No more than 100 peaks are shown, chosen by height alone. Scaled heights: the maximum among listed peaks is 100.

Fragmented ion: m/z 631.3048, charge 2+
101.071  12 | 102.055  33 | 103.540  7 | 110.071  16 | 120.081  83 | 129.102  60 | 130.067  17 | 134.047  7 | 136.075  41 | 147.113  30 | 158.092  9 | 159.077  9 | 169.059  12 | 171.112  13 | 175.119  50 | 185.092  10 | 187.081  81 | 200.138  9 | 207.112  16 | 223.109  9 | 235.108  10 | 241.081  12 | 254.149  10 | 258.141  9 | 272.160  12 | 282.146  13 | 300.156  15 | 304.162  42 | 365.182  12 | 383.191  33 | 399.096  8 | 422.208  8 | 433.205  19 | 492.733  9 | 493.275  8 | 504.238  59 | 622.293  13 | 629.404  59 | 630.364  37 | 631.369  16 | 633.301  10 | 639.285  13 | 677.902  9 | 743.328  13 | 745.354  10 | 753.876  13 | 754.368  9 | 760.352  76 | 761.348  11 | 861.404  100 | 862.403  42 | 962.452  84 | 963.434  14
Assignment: EGLTTQQAEER, probability 99%
Modifications: none; Formula: C50H84N16O22; Error: +0.3 ppm; Intensity explained: 50%; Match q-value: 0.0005
Interpreted peaks:
101.071 → immonium Q
102.055 → a_1
158.092 → y_1-NH3
159.077 → a_2
169.059 → b_2-H2O
171.112 → GL internal
175.119 → y_1
272.160 → a_3
282.146 → b_3-H2O
300.156 → b_3
304.162 → y_2
383.191 → b_4-H2O
422.208 → y_7-H2O++
433.205 → y_3
504.238 → y_4
622.293 → parent-H2O++
743.328 → y_6-NH3
760.352 → y_6
861.404 → y_7
862.403 → y_7 isotope
962.452 → y_8

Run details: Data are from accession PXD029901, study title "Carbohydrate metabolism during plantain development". The sample comes from Musa AAB Group. Recorded for this sample: material: fruit pulp; extract: phenol extraction, ammonium acetate precipitation, tryptic digest. The proteins underwent trypsin digestion. These spectra were measured on Q Exactive.